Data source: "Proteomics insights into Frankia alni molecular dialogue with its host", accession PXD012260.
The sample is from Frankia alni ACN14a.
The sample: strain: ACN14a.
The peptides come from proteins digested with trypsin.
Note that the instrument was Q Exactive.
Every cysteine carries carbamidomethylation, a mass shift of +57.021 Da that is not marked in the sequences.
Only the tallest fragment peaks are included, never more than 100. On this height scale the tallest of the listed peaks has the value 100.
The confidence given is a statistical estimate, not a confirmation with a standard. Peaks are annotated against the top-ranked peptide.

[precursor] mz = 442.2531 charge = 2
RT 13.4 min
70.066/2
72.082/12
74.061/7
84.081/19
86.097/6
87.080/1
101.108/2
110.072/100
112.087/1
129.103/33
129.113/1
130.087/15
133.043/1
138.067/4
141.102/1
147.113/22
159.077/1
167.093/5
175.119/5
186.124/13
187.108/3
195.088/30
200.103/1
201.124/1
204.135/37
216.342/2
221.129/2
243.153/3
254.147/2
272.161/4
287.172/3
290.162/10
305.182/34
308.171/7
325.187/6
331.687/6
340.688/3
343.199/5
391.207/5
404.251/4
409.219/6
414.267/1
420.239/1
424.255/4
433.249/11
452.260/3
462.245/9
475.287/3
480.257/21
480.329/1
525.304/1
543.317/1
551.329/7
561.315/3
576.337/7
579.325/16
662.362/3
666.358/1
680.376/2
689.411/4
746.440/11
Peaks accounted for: 147.113: y1 | 204.135: y2 | 305.182: y3 | 404.251: y4 | 475.287: y5 | 576.337: y6 | 746.440: y8 | 195.088: b2 | 308.171: b3 | 409.219: b4 | 480.257: b5 | 579.325: b6 | 680.376: b7 | 340.688: b7++ | 129.103: y1-H2O | 130.087: y1-NH3 | 186.124: y2-H2O | 187.108: y2-NH3 | 287.172: y3-H2O | 391.207: b4-H2O | 462.245: b5-H2O | 561.315: b6-H2O | 662.362: b7-H2O | 331.687: b7-H2O++ | 167.093: a2 | 452.260: a5 | 551.329: a6 | 433.249: p-H2O++ | 159.077: int. TG | 201.124: int. VT | 272.161: int. GLT | 343.199: int. GLTA | 72.082: imm(V) | 74.061: imm(T) | 84.081: imm(K-NH3) | 86.097: imm(L/I) | 101.108: imm(K) | 110.072: imm(H)
Suggested sequence: HGLTAVTGK
How sure: confident
Monoisotopic mass: 882.4923 Da; Precursor error: -0.8 ppm; Stretches of unproven order: none